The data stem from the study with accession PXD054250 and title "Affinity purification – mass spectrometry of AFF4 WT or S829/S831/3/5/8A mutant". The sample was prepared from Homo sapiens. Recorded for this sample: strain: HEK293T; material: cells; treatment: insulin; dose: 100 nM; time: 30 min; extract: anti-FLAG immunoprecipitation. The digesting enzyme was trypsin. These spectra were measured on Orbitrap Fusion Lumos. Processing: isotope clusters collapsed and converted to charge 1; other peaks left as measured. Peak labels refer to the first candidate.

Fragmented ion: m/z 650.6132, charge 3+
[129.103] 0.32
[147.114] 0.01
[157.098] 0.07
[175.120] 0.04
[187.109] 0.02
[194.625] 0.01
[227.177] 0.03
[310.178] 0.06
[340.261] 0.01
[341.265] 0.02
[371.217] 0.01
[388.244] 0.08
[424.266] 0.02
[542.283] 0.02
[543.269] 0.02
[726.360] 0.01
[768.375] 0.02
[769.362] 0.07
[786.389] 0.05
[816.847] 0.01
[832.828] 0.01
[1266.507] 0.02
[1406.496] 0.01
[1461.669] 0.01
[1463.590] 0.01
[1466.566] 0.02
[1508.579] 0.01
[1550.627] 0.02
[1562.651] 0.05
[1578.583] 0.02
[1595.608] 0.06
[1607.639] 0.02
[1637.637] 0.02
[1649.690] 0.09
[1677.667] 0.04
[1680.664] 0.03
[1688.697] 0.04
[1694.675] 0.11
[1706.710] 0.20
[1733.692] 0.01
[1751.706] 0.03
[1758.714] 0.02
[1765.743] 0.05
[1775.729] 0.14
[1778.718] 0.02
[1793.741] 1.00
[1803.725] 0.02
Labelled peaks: no assignments
Peptide candidates: unknown
Measured neutral mass: 1948.818 Da